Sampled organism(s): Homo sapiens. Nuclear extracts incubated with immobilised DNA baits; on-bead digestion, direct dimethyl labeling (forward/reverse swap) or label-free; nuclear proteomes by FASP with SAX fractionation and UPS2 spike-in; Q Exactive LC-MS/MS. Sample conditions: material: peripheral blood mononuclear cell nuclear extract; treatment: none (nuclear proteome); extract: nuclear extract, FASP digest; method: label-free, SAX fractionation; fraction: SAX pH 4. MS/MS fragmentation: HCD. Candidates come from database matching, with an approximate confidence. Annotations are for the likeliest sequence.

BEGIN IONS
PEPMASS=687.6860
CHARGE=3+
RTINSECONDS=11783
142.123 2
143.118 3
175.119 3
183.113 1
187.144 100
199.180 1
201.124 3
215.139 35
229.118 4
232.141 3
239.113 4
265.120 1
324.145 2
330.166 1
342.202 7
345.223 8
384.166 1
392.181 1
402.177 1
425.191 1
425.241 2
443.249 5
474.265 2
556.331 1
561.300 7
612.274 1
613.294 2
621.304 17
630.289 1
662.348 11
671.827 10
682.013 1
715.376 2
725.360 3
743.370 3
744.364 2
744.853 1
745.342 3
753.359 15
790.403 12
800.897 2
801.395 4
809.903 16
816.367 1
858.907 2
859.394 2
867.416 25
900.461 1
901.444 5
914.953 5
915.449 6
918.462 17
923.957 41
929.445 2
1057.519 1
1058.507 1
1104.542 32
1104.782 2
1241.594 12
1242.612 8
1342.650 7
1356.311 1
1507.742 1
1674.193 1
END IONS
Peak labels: y1 (175.119), a2 (187.144), LD-CO internal (201.124), b2 (215.139), LD internal (229.118), y2 (232.141), TH internal (239.113), YT internal (265.120), HW internal (324.145), SEL internal (330.166), LLD internal (342.202), y3 (345.223), YTH-H2O internal (384.166), DIY internal (392.181), YTH internal (402.177), THW internal (425.191), b4-H2O (425.241), b4 (443.249), y4 (474.265), b5 (556.331), y5 (561.300), y10++ (621.304), y6 (662.348), y11++ (671.827), prec-NH3+++ (682.013), y12-NH3++ (744.853), y12++ (753.359), y7 (790.403), y13-H2O++ (800.897), y13-NH3++ (801.395), y13++ (809.903), b14++ (858.907), y14++ (867.416), y8-H2O (900.461), y8-NH3 (901.444), y15-H2O++ (914.953), b15++ (915.449), y8 (918.462), y15++ (923.957), y9 (1104.542), y10 (1241.594), y11 (1342.650)
Likeliest peptide: TLLDIYTHWQQTSELGR 99%
Calculated monoisotopic mass: 2060.0327 Da
Mass error: +1.7 ppm
Species: Homo sapiens
Measured neutral mass: 2060.036 Da